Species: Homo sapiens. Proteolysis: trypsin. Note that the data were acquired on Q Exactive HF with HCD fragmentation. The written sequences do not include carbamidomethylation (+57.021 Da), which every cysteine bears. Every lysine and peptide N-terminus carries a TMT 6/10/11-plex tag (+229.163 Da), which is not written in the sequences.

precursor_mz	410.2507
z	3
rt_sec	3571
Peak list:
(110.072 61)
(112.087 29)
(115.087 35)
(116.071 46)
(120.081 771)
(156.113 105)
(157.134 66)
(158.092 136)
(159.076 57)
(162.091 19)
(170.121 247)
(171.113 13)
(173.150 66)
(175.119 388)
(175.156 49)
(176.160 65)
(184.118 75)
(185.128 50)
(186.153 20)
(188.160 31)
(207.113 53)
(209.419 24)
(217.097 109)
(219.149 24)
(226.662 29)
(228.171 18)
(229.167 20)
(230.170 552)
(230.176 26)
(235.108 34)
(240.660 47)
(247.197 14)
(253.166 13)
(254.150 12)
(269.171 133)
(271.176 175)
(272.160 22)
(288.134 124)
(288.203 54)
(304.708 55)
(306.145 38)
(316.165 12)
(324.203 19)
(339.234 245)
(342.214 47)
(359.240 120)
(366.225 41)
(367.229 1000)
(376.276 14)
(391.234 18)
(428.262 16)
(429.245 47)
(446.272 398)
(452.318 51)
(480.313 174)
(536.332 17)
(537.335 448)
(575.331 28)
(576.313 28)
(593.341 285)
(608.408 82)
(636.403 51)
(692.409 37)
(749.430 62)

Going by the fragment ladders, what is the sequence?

Neutral precursor mass: 1227.730 Da, from m/z 410.2507 at charge 3+.

y fragments, read from the C-terminus, starting with one water and one proton (19.018):
y1 175.119: +156.101 = R
y2 288.203: +113.084 = L/I
y3 359.240: +71.037 = A
y4 446.272: +87.032 = S
y5 593.341: +147.069 = F
y6 692.409: +99.068 = V
y7 749.430: +57.021 = G
Taking the last y ion from MH+ leaves 479.31 = perhaps H + L/I, after taking off the terminal +229.16 (order unknown)

b series (read from the N-terminus; start 1.007, a proton):
b1 367.229: +366.222 = H with the terminal +229.16
b2 480.313: +113.084 = L/I
b3 537.335: +57.022 = G
b4 636.403: +99.068 = V

The peptide matched here is HLGVFSALR; its mass is calculated as 1227.729 Da. The steps do not tell L from I, so the letters chosen there are not shown by the ladders.

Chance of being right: 0.99
Assignments:
mz,ion
367.229,b1
120.081,imm(F)
230.170,intact tag
537.335,b3
446.272,y4
175.119,y1
593.341,y5
339.234,a1
271.176,y2-NH3
480.313,b2
158.092,y1-NH3
269.171,b3^2
288.134,internal-FSA-H2O
359.240,y3
217.097,internal-FS-H2O
608.408,a4
184.118,b1^2
157.134,internal-AL-CO
749.430,y7
110.072,imm(H)
159.076,internal-SA
288.203,y2
207.113,internal-FS-CO
452.318,a2
636.403,b4
185.128,internal-AL
342.214,y3-NH3
429.245,y4-NH3
240.660,b2^2
306.145,internal-FSA
692.409,y6
235.108,internal-FS
112.087,imm(R-NH3)
575.331,y5-H2O
576.313,y5-NH3
272.160,internal-SAL
428.262,y4-H2O
171.113,internal-LG
254.150,internal-SAL-H2O